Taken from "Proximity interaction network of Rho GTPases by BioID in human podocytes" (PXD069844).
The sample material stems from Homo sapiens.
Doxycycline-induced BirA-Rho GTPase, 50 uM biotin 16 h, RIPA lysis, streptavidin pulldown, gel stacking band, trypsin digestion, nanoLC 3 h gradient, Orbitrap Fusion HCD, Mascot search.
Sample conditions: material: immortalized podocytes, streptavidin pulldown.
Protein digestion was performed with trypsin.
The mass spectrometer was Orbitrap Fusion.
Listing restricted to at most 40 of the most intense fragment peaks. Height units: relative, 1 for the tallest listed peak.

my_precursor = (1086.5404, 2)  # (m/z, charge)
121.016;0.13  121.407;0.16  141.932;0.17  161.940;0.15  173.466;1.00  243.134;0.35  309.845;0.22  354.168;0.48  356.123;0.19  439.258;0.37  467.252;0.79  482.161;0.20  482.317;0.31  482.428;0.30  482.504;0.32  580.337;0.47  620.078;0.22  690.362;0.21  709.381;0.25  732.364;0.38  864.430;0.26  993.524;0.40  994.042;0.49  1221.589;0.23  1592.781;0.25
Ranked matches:
- (-17.03)-QIEILELEDLEKEC(+58.01)SLAR (prob. 0.90)
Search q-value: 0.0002 | From protein: Nuclear pore complex protein Nup160 (NUP160, Q12769)
Peaks accounted for: y7 = 864.430; y10 = 1221.589; y12++ = 732.364; b3 = 354.168; b4 = 467.252; b5 = 580.337; b6 = 709.381; a4 = 439.258